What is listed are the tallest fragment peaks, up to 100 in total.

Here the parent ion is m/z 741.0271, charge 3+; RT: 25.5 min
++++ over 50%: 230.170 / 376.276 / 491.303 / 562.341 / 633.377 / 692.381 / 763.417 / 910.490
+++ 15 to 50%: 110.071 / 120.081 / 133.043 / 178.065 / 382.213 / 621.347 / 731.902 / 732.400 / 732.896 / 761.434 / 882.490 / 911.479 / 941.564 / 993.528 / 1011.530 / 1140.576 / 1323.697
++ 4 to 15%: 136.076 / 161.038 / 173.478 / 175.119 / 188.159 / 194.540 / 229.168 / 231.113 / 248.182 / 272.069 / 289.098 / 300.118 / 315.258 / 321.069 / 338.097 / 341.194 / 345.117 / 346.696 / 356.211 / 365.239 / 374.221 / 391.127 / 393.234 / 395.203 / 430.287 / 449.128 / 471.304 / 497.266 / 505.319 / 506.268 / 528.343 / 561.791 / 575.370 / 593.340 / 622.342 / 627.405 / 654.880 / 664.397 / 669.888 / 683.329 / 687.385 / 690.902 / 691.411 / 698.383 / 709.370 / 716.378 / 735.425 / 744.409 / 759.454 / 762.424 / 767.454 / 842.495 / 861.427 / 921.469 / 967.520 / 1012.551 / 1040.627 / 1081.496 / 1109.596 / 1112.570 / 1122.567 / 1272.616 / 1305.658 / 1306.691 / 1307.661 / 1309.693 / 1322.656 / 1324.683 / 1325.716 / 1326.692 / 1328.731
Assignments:
| m/z | ion |
|---|---|
| 376.276 | y1 +K[+229.1629] |
| 491.303 | y2 +D |
| 562.341 | y3 +A |
| 633.377 | y4 +A |
| 761.434 | y5 +Q |
| 921.469 | y6 +C[+57.0215] |
| 1081.496 | y7 +C[+57.0215] |
| 393.234 | b1 +[+229.1629]-Y |
| 621.347 | b2 +K[+100.0160] |
| 692.381 | b3 +A |
| 346.696 | b3++ |
| 763.417 | b4 +A |
| 382.213 | b4++ |
| 910.490 | b5 +F |
| 1011.530 | b6 +T |
| 506.268 | b6++ |
| 1140.576 | b7 +E |
| 744.409 | y5-NH3 |
| 993.528 | b6-H2O |
| 497.266 | b6-H2O++ |
| 1122.567 | b7-H2O |
| 561.791 | b7-H2O++ |
| 365.239 | a1 |
| 735.425 | a4 |
| 882.490 | a5 |
| 289.098 | internal-C[+57.0215]Q |
| 321.069 | internal-C[+57.0215]C[+57.0215] |
| 391.127 | internal-TEC[+57.0215] |
| 449.128 | internal-C[+57.0215]C[+57.0215]Q |
| 120.081 | immonium F |
| 133.043 | immonium C(cam) |
| 136.076 | immonium Y |
| 230.170 | tag ion |
Peptide: [+229.1629]-YK[+100.0160]AAFTEC[+57.0215]C[+57.0215]QAADK[+229.1629] (prob. 90%)
Precursor mass error: -0.1 ppm
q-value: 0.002
Source protein: Albumin (ALB, P02768)
Location: 185-198
Taxon: Homo sapiens
Measured neutral mass: 2220.059 Da
Residues the ladder does not order: none

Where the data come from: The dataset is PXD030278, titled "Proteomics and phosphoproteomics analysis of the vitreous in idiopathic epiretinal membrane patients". In terms of species, the sample is from Homo sapiens. Sample details: material: vitreous humor. Digestion: trypsin. Fragmentation was carried out by HCD, with Orbitrap Exploris 480 as the instrument.